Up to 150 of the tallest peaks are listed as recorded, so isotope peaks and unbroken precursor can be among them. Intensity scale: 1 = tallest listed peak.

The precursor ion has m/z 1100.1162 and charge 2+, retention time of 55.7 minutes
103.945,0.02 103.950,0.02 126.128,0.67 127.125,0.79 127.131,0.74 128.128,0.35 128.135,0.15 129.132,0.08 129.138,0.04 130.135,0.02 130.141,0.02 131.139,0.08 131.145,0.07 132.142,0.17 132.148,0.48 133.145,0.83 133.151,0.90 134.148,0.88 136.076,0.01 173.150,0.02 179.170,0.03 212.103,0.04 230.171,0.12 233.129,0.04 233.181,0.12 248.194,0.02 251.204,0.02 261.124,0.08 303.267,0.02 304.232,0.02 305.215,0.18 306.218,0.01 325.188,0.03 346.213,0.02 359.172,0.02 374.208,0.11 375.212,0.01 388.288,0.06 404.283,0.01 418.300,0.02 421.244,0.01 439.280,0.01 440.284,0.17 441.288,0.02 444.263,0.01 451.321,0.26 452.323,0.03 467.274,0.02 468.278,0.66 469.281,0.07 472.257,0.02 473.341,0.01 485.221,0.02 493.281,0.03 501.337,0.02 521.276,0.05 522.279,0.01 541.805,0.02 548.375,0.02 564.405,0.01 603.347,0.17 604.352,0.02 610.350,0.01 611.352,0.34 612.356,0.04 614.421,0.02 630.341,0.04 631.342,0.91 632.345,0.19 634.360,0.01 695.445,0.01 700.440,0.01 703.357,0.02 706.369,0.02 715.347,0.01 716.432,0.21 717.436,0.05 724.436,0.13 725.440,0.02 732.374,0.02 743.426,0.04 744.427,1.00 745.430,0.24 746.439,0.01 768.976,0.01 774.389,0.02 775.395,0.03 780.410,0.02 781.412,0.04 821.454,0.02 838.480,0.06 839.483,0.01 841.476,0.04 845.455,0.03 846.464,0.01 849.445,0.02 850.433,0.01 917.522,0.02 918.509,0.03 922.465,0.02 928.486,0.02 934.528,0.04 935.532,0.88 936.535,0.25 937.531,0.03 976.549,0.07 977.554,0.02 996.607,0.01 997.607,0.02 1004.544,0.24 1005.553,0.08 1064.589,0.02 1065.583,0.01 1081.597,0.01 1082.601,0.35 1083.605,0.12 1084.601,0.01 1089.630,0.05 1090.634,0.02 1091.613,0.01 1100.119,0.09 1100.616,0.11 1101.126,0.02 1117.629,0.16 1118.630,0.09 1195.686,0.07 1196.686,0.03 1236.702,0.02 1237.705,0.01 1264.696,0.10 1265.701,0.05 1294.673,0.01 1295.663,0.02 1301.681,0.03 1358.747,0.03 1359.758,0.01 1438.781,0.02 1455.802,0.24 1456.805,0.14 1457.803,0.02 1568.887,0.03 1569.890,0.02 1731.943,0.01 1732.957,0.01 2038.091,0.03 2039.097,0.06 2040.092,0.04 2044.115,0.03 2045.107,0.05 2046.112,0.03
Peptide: (+304.21)-YYLPYIFPNIC(+57.02)K(+304.21)
Estimated probability: 0.99
Mods: a TMTpro tag on the N-terminus, carbamidomethylation on C11 and a TMTpro tag on K12; Elemental formula: C95[13C]14H161N17[15N]4O24S; Monoisotopic mass: 2198.2095 Da; Explained intensity: 91%; Cleavages seen: 11 of 11; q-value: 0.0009; Source protein: Ral GTPase-activating protein subunit alpha-1 (RALGAPA1, Q6GYQ0); Position in protein: 247-258; Protein's organism: Homo sapiens; Residues whose order the peaks leave open: none
Peak assignments: y1 (451.321); y2 (611.352); y3 (724.436); y4 (838.480); y5 (935.532); y6 (1082.601); y6^2+ (541.805); y7 (1195.686); y8 (1358.747); y9 (1455.802); y10 (1568.887); y11 (1731.943); b1 (468.278); b2 (631.342); b3 (744.427); b4 (841.476); b5 (1004.544); b6 (1117.629); b7 (1264.696); y4-NH3 (821.454); y5-NH3 (918.509); y9-NH3 (1438.781); a1 (440.284); a2 (603.347); a3 (716.432); a5 (976.549); a6 (1089.630); a7 (1236.702); precursor^2+ (1100.119); internal PN (212.103); internal PY-CO (233.129); internal PY (261.124); internal PNI (325.188); internal FPN (359.172); internal YLP (374.208); internal IFPN (472.257); internal PNIC(+57.02) (485.221); internal PYIF (521.276); internal PYIFPN (732.374); imm Y (136.076); intact tag (305.215); tag reporter (126.128); tag reporter (127.125); tag reporter (127.131); tag reporter (128.128); tag reporter (128.135); tag reporter (129.132); tag reporter (129.138); tag reporter (130.135); tag reporter (130.141); tag reporter (131.139); tag reporter (131.145); tag reporter (132.142); tag reporter (132.148); tag reporter (133.145); tag reporter (133.151); tag reporter (134.148); intact tag M+1 (306.218); internal YLP M+1 (375.212); a1 M+1 (441.288); y1 M+1 (452.323); b1 M+1 (469.281); internal PYIF M+1 (522.279); a2 M+1 (604.352); y2 M+1 (612.356); b2 M+1 (632.345); a3 M+1 (717.436); y3 M+1 (725.440); b3 M+1 (745.430); b3 M+2 (746.439); y4 M+1 (839.483); y5 M+1 (936.535); y5 M+2 (937.531); a5 M+1 (977.554); b5 M+1 (1005.553); y6 M+1 (1083.605); y6 M+2 (1084.601); a6 M+1 (1090.634); precursor^2+ M+1 (1100.616); precursor^2+ M+2 (1101.126); b6 M+1 (1118.630); y7 M+1 (1196.686); a7 M+1 (1237.705); b7 M+1 (1265.701); y8 M+1 (1359.758); y9 M+1 (1456.805); y9 M+2 (1457.803); y10 M+1 (1569.890); y11 M+1 (1732.957)

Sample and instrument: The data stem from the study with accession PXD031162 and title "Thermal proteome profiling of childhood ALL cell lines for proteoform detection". Material from Homo sapiens was analysed. The sample: material: cells; health: childhood B cell precursor acute lymphoblastic leukemia; extract: soluble protein after heat treatment; fraction: 56. Peptides were generated by digestion with trypsin. Instrument: Q Exactive HF (fragmentation by HCD).